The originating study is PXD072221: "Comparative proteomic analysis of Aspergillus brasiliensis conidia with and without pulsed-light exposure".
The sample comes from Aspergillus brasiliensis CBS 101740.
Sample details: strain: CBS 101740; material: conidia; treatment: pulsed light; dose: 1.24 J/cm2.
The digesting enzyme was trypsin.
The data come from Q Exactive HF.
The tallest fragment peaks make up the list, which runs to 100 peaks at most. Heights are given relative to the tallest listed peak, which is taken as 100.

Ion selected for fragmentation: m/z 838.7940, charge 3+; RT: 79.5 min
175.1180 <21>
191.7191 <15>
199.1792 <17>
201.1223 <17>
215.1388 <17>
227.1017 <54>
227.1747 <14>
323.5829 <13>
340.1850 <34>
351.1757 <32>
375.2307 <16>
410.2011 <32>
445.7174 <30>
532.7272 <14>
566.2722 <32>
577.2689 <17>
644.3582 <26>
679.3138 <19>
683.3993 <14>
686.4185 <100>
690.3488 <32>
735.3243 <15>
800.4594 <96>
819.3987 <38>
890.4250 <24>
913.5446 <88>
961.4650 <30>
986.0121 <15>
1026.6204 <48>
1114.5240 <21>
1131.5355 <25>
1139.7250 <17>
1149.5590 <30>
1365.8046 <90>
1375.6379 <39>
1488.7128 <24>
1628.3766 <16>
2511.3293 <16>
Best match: HNVPEIEAATSPELLLNPLTISR
Reliability: 0.99
Modifications: none
Monoisotopic mass: 2513.3490 Da
Error: +4.5 ppm
Intensity explained: 88%
From protein: Actin-related protein 2/3 complex subunit 4 (ASPBRDRAFT_45286, A0A1L9UE72)
Taxon: Aspergillus brasiliensis
Observed mass: 2513.360 Da
Order not shown by the fragments: H1-V3, P4-E5, T10-S11, P12-E13, P18-T20, I21-S22
Annotation: y1 (175.1180), y3 (375.2307), y6 (686.4185), y7 (800.4594), y8 (913.5446), y9 (1026.6204), y10 (1139.7250), y12 (1365.8046), y12²⁺ (683.3993), b3 (351.1757), b5 (577.2689), b6 (690.3488), b7 (819.3987), b7²⁺ (410.2011), b8 (890.4250), b8²⁺ (445.7174), b9 (961.4650), b11 (1149.5590), b13 (1375.6379), b14 (1488.7128), b11-H2O (1131.5355), b11-H2O²⁺ (566.2722), b13-H2O²⁺ (679.3138), internal LL-CO (199.1792), internal IS (201.1223), internal LT (215.1388), internal PE (227.1017), internal LL (227.1747), internal PEI (340.1850)